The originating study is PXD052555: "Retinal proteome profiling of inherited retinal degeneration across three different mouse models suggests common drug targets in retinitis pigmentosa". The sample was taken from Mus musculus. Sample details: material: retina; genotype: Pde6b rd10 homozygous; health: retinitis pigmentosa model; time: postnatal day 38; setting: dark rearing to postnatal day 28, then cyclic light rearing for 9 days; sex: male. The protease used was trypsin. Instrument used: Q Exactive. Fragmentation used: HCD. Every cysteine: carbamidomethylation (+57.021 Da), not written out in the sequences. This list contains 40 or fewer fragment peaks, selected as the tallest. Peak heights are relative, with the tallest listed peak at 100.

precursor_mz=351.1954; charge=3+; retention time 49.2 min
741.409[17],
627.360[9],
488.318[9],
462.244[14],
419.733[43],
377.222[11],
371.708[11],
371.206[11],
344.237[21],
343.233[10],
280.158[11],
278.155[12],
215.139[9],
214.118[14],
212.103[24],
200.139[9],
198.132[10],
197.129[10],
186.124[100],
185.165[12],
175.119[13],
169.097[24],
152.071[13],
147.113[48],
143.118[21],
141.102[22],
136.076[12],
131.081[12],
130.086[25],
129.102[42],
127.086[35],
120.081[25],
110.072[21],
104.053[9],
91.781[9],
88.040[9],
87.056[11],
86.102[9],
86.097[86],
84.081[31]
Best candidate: NVPNLHVMK (almost certain)
Formula: C46H78N14O12S; Theoretical neutral mass: 1050.5644 Da; Error: -0.1 ppm; Neutral mass: 1050.564 Da; Stretches of unproven order: N1-V2, L5-H6
Identified fragments: 186.124: a2; 86.097: imm. L/I; 147.113: y1; 419.733: y7++; 129.102: y1-H2O; 84.081: imm. K-NH3; 130.086: y1-NH3; 212.103: int PN; 110.072: imm. H; 741.409: y6; 462.244: int PNLH; 214.118: b2; 278.155: y2; 280.158: y7+++; 87.056: a1; 377.222: y3; 371.206: y6++; 197.129: int VP; 104.053: imm. M; 627.360: y5